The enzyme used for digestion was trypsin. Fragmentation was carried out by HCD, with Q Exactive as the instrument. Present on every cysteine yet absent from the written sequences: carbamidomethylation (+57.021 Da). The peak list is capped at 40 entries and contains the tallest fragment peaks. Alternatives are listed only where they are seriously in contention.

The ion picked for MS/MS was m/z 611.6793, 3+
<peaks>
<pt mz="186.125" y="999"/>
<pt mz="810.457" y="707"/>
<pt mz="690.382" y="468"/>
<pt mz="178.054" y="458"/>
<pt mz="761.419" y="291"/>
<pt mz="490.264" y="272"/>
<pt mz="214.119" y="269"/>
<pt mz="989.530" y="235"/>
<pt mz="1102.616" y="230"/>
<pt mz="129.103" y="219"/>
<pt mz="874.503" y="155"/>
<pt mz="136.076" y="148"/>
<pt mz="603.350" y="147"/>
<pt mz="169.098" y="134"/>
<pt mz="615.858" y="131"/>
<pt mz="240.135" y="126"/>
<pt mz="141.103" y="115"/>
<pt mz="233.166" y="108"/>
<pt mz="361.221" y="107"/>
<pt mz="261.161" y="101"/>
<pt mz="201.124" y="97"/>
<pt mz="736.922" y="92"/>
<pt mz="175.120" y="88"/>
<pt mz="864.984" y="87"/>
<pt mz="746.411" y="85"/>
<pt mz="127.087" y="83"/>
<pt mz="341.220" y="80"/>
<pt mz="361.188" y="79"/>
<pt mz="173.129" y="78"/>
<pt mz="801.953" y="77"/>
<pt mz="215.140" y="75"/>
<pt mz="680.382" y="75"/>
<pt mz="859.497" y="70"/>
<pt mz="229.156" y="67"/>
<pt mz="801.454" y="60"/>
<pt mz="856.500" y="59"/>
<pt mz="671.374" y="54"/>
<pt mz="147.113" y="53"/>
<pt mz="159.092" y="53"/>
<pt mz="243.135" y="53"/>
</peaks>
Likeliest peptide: NVFLEKLDLASLESVR
Confidence: near certain
Chemical formula: C82H137N21O26
Theoretical neutral mass: 1832.0044 Da
Explained intensity: 74%
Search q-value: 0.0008
Order not fixed by the main ion series: N1-V2, S14-V15
Peak assignments: 186.13 (a2), 810.46 (y14++), 690.38 (y6), 761.42 (y7), 490.26 (y4), 214.12 (b2), 989.53 (y9), 1102.62 (y10), 874.50 (y8), 603.35 (y5), 615.86 (y11++), 233.17 (FL-CO internal), 361.22 (y3), 261.16 (FL internal), 201.12 (SL internal), 736.92 (y13++), 175.12 (y1), 361.19 (b3), 173.13 (SL-CO internal), 801.95 (y14-H2O++ M+1), 215.14 (LE-CO internal), 680.38 (y12++), 801.45 (y14-H2O++), 856.50 (y8-H2O), 671.37 (y12-H2O++), 243.14 (LE internal)